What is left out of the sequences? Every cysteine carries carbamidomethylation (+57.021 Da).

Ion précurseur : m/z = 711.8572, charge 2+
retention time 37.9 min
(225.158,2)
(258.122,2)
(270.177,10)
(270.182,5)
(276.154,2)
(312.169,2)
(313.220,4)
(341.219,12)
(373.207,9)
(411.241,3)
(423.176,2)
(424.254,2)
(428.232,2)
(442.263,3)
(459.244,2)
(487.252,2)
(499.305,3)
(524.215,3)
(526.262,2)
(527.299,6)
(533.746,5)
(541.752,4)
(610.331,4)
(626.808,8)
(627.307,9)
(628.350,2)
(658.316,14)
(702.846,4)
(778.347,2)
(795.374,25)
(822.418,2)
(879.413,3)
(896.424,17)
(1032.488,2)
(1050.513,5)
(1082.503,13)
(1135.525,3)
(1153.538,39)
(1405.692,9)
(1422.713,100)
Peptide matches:
* GLVAWTHGNNPEK [confident]
PTMs: none
Elemental formula: C63H95N19O19
Error: -3.7 ppm
Cleavages seen: 10 of 12
Source protein: Small ribosomal subunit protein bS16 (rpsP, B8GVS9)
Location: 80-92
Protein's organism: Caulobacter vibrioides
Precursor neutral mass: 1421.700 Da
Termini: one end was not made by the enzyme
Explained peaks:
- internal AW, 258.122
- b3, 270.182
- y2, 276.154
- b4, 341.219
- y3, 373.207
- internal HGNN, 423.176
- y4, 487.252
- a5, 499.305
- b5, 527.299
- y9^2+, 541.752
- b6-18, 610.331
- y11^2+, 626.808
- y11^2+ iso1, 627.307
- b6, 628.350
- y6, 658.316
- y7-17, 778.347
- y7, 795.374
- b8, 822.418
- y8, 896.424
- b10, 1050.513
- y9, 1082.503
- y10-18, 1135.525
- y10, 1153.538
- parent, 1422.713

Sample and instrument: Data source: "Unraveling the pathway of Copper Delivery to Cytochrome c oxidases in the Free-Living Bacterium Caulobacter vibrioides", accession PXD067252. The sample under study is from Caulobacter vibrioides NA1000. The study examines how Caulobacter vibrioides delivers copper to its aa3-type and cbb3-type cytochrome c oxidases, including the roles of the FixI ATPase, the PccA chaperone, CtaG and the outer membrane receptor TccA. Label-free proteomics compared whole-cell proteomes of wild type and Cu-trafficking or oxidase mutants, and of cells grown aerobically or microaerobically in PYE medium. The proteins were cleaved with trypsin. Which instrument? timsTOF Pro.